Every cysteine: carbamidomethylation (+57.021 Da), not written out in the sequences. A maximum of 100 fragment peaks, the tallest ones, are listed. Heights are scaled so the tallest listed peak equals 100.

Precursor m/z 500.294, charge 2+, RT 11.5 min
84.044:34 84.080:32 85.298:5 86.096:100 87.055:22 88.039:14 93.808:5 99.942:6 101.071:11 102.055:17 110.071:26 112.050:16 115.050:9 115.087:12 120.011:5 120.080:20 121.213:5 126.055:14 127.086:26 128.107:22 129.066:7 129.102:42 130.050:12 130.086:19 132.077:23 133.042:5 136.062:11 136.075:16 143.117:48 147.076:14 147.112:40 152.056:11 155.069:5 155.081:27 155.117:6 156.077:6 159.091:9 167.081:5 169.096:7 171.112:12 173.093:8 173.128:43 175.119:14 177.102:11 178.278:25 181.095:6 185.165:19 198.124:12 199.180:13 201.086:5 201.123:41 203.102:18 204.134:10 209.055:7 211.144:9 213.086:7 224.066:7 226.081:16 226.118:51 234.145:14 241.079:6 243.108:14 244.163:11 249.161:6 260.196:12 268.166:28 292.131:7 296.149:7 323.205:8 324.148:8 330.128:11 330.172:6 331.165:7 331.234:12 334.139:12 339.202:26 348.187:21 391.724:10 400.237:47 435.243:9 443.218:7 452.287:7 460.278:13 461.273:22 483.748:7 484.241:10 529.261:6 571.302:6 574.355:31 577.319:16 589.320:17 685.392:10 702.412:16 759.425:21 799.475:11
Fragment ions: y1 +K = 147.112, y2 +S = 234.145, y3 +N = 348.187, y4 +I = 461.273, y5 +I = 574.355, y6 +Q = 702.412, y7 +P = 799.475, y7 2+ = 400.237, b2 +VT = 201.123, y1-H2O = 129.102, y1-NH3 = 130.086, y3-NH3 = 331.165, y6-NH3 = 685.392, y7-NH3 2+ = 391.724, a2 = 173.128, internal PQI = 339.202, internal PQII = 452.287, imm. Q-NH3 = 84.044, imm. K-NH3 = 84.080, imm. L/I = 86.096, imm. N = 87.055, imm. Q = 101.071
Ranking:
- VTPQIINSK [confident]
Modifications: none; Formula: C44H78N12O14; Monoisotopic mass: 998.5760 Da; Intensity explained: 40%; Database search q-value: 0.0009; Protein match: Alpha-actinin-4 (ACTN4, O43707); Organism: Homo sapiens

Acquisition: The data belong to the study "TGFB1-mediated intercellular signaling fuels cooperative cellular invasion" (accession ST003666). The analysed material came from Homo sapiens. Experimental condition: material: conditioned medium; strain: follower subpopulation. The peptides come from proteins digested with trypsin. Fragmentation: HCD; instrument: Thermo Orbitrap Fusion Lumos Tribrid.